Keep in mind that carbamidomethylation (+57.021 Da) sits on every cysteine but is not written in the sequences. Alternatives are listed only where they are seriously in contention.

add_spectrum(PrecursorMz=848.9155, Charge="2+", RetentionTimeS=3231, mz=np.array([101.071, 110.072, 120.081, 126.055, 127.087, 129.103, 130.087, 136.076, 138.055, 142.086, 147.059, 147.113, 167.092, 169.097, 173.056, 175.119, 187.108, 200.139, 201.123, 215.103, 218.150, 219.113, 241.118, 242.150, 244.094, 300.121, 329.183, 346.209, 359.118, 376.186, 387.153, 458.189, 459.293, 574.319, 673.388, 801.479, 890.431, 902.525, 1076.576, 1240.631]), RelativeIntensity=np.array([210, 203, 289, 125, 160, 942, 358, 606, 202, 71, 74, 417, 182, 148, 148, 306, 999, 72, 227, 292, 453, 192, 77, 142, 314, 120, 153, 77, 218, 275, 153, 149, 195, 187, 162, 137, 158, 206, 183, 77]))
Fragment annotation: 147.113 [y1 +K], 218.150 [y2 +A], 346.209 [y3 +Q], 459.293 [y4 +L], 574.319 [y5 +D], 673.388 [y6 +V], 801.479 [y7 +K], 902.525 [y8 +T], 129.103 [y1-H2O], 130.087 [y1-NH3], 200.139 [y2-H2O], 201.123 [y2-NH3], 329.183 [y3-NH3], 244.094 [internal DGA], 101.071 [imm Q], 136.076 [imm Y]
Top candidate: [+43.0058]-DVDGAYMTKVDLQAK (90%) / DVDGAYMTK[+43.0058]VDLQAK (5%)
The peaks do not settle the modification site.
Modified residues: carbamylation on the N-terminus; Molecular formula: C72H117N19O26S; Calculated mass: 1695.8138 Da; Share of listed intensity explained: 49%; Backbone bonds with an ion: 8 of 14; From protein: Keratin, type II cytoskeletal 1 (KRT1, P04264); Position in protein: 290-304; Organism: Homo sapiens; Order not fixed by the main ion series: D1-M7

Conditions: Origin (species): Homo sapiens. The sample: strain: HUVEC (primary human umbilical vein endothelial cells); material: endothelial cells; extract: cytoplasmic protein fraction; treatment: untreated control; method: Q Exactive, data-dependent acquisition, label-free. Digest: trypsin. MS2 fragmentation method: HCD.